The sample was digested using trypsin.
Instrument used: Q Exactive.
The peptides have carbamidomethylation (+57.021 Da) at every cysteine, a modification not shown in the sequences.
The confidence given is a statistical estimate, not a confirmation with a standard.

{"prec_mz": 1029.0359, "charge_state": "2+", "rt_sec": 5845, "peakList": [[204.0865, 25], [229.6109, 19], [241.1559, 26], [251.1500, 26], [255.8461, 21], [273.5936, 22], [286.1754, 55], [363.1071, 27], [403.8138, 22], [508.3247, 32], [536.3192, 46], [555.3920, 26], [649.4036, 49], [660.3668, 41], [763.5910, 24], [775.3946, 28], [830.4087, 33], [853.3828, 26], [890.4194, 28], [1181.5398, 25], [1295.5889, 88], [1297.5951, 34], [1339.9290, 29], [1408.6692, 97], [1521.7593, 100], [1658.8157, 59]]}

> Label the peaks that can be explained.
y6 660.3668
y7 775.3946
y8 890.4194
y10 1181.5398
y11 1295.5889
y12 1408.6692
y13 1521.7593
y14 1658.8157
b3 286.1754
b5 536.3192
b6 649.4036
a5 508.3247
int IH 251.1500

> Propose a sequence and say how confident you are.
TAIIHLINYQDDAELATR (prob. 0.99)

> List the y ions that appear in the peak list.
y6, y7, y8, y10, y11, y12, y13 and y14.

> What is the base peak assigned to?
m/z 1521.7593 is labelled y13, which refers to the last 13 residues (LINYQDDAELATR), charge 1+.